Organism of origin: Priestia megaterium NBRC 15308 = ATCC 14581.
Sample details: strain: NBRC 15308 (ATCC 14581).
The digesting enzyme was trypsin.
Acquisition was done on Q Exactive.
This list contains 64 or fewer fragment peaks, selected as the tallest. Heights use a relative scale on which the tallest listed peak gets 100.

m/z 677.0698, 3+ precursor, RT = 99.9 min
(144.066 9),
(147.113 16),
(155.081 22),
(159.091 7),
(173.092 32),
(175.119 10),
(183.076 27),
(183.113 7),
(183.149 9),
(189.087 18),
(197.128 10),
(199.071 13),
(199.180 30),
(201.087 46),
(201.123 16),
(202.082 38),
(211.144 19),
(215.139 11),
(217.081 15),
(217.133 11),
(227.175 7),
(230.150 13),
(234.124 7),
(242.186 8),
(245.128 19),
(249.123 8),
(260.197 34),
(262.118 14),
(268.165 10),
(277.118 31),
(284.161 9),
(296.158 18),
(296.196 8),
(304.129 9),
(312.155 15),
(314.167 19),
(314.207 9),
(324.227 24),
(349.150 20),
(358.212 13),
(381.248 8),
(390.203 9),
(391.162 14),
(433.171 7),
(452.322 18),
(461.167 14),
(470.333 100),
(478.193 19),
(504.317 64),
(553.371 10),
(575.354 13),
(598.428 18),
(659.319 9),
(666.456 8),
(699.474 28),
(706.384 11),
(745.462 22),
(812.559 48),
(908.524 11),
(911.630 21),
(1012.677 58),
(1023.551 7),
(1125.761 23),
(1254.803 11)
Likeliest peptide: EALISNFEITVLTKPLLK, 99%
Matched intensity: 68% | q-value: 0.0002 | Neutral mass: 2028.188 Da | Residues whose order the peaks leave open: E1-A2, L3-F7, P15-L16
Peaks accounted for:
(144.066 9) n/a,
(147.113 16) y1,
(155.081 22) n/a,
(159.091 7) n/a,
(173.092 32) a2,
(175.119 10) n/a,
(183.076 27) b2-H2O,
(183.113 7) int IS-H2O,
(183.149 9) int PL-CO,
(189.087 18) n/a,
(197.128 10) int IT-H2O,
(199.071 13) n/a,
(199.180 30) int LI-CO,
(201.087 46) b2,
(201.123 16) int IS,
(202.082 38) int SN,
(211.144 19) int PL,
(215.139 11) int IT,
(217.081 15) n/a,
(217.133 11) n/a,
(227.175 7) int LI,
(230.150 13) int TK,
(234.124 7) int NF-CO,
(242.186 8) y2-H2O,
(245.128 19) n/a,
(249.123 8) int FE-CO,
(260.197 34) y2,
(262.118 14) int NF,
(268.165 10) n/a,
(277.118 31) int FE,
(284.161 9) n/a,
(296.158 18) b3-H2O,
(296.196 8) int LIS-H2O,
(304.129 9) n/a,
(312.155 15) n/a,
(314.167 19) n/a,
(314.207 9) int LIS,
(324.227 24) int PLL,
(349.150 20) int SNF,
(358.212 13) n/a,
(381.248 8) n/a,
(390.203 9) int FEI,
(391.162 14) int NFE,
(433.171 7) n/a,
(452.322 18) y4-H2O,
(461.167 14) n/a,
(470.333 100) y4,
(478.193 19) int SNFE,
(504.317 64) n/a,
(553.371 10) n/a,
(575.354 13) n/a,
(598.428 18) y5,
(659.319 9) n/a,
(666.456 8) n/a,
(699.474 28) y6,
(706.384 11) n/a,
(745.462 22) n/a,
(812.559 48) y7,
(908.524 11) n/a,
(911.630 21) y8,
(1012.677 58) y9,
(1023.551 7) n/a,
(1125.761 23) y10,
(1254.803 11) y11